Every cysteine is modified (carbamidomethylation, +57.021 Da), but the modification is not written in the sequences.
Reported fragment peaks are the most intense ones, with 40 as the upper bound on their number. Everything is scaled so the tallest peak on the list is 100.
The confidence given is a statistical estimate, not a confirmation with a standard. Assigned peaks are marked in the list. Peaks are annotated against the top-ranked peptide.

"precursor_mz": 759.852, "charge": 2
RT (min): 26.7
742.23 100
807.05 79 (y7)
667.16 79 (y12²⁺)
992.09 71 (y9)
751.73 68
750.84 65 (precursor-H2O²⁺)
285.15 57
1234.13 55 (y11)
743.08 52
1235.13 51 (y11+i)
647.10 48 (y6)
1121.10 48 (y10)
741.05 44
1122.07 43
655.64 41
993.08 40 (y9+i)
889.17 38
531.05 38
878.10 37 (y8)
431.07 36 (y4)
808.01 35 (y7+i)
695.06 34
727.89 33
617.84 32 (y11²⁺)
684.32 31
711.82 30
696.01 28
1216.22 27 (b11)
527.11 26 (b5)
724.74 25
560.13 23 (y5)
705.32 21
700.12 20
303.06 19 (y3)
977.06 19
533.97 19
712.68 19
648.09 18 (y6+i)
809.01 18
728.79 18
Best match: NAVLENACSEQGAR (near certain)
Modifications: only the fixed ones
Molecular formula: C59H99N21O24S
Matched intensity: 50%
Cleavages seen: 10 of 13
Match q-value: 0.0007
Peptide ends: one end was not made by the enzyme
Order not fixed by the main ion series: N1-A2, G12-R14

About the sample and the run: Proteins were proteolysed with trypsin. MS/MS fragmentation: CID. The fragment scans are low resolution (about ±0.5 m/z).